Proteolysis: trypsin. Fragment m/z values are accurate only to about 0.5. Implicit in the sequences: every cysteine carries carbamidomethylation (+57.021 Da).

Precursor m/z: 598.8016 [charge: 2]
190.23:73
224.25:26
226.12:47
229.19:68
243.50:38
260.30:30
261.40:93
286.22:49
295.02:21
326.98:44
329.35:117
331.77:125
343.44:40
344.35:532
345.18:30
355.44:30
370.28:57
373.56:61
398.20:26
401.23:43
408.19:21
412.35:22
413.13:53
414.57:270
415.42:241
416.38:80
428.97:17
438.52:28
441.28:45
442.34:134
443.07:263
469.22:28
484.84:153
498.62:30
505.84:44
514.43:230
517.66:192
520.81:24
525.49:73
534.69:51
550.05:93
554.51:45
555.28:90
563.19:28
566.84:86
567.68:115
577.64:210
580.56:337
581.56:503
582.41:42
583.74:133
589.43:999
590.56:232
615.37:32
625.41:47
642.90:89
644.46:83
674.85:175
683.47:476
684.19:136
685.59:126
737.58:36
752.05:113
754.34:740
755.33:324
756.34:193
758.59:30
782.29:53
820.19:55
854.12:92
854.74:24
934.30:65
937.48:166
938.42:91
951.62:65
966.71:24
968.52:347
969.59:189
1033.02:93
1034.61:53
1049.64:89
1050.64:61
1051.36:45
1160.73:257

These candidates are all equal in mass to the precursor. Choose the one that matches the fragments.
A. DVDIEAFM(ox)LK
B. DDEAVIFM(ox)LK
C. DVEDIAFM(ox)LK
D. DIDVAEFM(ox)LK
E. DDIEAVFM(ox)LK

Candidate D: DIDVAEFM(ox)LK.

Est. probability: 99%
Peak labels:
b2: 229.19
y2: 260.30
b3: 344.35
b4: 443.07
y8²⁺: 484.84
b5: 514.43
y4: 554.51
precursor-H2O²⁺: 589.43
a6: 615.37
b6-H2O: 625.41
y5: 683.47
y6: 754.34
y6 M+1: 755.33
b8: 937.48
b8 M+1: 938.42
y8-NH3: 951.62
y8: 968.52
y8 M+1: 969.59